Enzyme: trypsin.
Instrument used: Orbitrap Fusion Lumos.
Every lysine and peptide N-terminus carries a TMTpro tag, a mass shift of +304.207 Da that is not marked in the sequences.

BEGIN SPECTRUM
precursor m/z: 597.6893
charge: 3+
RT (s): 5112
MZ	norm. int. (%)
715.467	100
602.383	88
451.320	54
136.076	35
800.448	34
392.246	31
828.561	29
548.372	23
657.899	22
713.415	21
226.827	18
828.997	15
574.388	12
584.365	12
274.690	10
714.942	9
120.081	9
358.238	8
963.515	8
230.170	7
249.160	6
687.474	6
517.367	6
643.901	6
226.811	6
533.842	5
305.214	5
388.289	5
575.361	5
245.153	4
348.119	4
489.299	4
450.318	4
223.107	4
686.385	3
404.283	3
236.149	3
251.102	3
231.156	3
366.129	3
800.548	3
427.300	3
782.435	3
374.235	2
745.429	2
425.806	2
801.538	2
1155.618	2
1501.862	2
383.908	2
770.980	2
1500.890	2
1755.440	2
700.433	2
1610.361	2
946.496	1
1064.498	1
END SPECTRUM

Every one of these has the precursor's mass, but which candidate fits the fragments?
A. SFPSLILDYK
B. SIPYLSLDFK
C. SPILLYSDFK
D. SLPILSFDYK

Candidate C. Per candidate, the matched b and y ions number 2 for A, 4 for B, 8 for C and 6 for D.

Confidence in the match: 0.99
Interpreted peaks: 120.081: imm F, 136.076: imm Y, 223.107: int. YS-28, 251.102: int. YS, 305.214: intact tag, 348.119: int. YSD-18, 366.129: int. YSD, 392.246: b1, 451.320: y1, 489.299: b2, 574.388: a3, 602.383: b3, 687.474: a4, 713.415: y3, 715.467: b4, 782.435: y4-18, 800.448: y4, 963.515: y5